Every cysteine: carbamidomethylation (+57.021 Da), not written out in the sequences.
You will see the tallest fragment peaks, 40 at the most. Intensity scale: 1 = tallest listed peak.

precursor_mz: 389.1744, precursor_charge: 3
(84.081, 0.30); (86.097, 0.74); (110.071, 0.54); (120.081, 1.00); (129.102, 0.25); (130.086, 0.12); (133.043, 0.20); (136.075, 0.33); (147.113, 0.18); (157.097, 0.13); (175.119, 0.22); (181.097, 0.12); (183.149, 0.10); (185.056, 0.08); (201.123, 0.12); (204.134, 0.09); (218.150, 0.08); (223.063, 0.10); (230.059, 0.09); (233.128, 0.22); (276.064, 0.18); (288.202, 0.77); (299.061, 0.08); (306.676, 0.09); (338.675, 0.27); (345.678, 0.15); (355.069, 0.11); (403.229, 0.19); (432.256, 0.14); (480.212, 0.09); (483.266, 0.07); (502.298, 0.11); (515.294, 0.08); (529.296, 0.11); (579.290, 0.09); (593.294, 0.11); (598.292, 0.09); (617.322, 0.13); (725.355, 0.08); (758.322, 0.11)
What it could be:
1. FPYCDGAHAK 0.99
Mods: only the fixed ones
Molecular formula: C52H72N14O15S
Calculated monoisotopic mass: 1164.5022 Da
Precursor error: -0.7 ppm
Share of listed intensity explained: 42%
Neutral mass: 1164.501 Da
Order not fixed by the main ion series: F1-Y3, G6-H8
Ions assigned: imm K-17 = 84.081, imm H = 110.071, imm F = 120.081, y1-18 = 129.102, y1-17 = 130.086, imm C(cam) = 133.043, imm Y = 136.075, y1 = 147.113, y2-17 = 201.123, y2 = 218.150, y5 = 483.266, y6 = 598.292, y7 = 758.322

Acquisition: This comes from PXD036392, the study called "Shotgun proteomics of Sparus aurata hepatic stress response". Taxonomy: Sparus aurata. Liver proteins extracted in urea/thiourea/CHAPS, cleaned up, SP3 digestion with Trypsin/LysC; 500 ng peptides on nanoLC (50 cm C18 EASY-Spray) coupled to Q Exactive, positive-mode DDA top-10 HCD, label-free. The sample: material: liver; trial: net handling; time: 45 days. Cleaved with trypsin. The instrument in this experiment was Q Exactive.